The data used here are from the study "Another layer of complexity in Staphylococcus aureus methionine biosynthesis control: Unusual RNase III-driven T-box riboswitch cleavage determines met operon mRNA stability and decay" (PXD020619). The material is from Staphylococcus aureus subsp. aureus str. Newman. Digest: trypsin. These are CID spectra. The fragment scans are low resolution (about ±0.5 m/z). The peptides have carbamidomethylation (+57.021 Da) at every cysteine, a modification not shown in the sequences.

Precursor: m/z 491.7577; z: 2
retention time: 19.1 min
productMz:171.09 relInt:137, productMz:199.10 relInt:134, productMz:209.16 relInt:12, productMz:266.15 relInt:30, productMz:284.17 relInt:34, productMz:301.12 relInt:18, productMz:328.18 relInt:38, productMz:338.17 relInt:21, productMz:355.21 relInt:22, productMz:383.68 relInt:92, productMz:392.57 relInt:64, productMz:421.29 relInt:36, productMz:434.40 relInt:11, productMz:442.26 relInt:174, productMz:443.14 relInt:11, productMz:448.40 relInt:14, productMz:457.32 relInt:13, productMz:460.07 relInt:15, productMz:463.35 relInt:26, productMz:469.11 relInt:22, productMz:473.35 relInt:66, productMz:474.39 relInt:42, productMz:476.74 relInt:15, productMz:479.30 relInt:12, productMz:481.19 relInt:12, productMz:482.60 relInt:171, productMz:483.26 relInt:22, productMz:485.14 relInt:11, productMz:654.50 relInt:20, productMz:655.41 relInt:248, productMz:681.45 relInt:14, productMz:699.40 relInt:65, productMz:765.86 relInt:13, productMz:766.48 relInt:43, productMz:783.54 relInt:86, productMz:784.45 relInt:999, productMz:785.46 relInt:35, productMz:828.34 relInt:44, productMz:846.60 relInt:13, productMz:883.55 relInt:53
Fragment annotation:
| m/z | ion |
|---|---|
| 171.09 | a2 |
| 199.10 | b2 |
| 266.15 | y2-H2O |
| 284.17 | y2 |
| 383.68 | y6-H2O(2+) |
| 421.29 | y3 |
| 442.26 | y7(2+) |
| 463.35 | a4 |
| 473.35 | b4-H2O |
| 482.60 | parent-H2O(2+) |
| 655.41 | y5 |
| 699.40 | b6 |
| 766.48 | y6-H2O |
| 784.45 | y6 |
| 785.46 | y6 iso1 |
| 828.34 | b7 |
| 883.55 | y7 |
Shortlist:
- VVEYAHEK(+8) (99%)
PTMs: a heavy SILAC label on K8
Chemical formula: C38[13C]6H67N9[15N]2O14
Calculated monoisotopic mass: 981.5011 Da
Precursor error: -0.3 ppm
Bonds covered: 6 of 7
Protein: Fructose-bisphosphate aldolase (fba, P67477)
Position in protein: 123-130
Taxon: Staphylococcus aureus
Observed mass: 981.501 Da
Stretches of unproven order: Y4-A5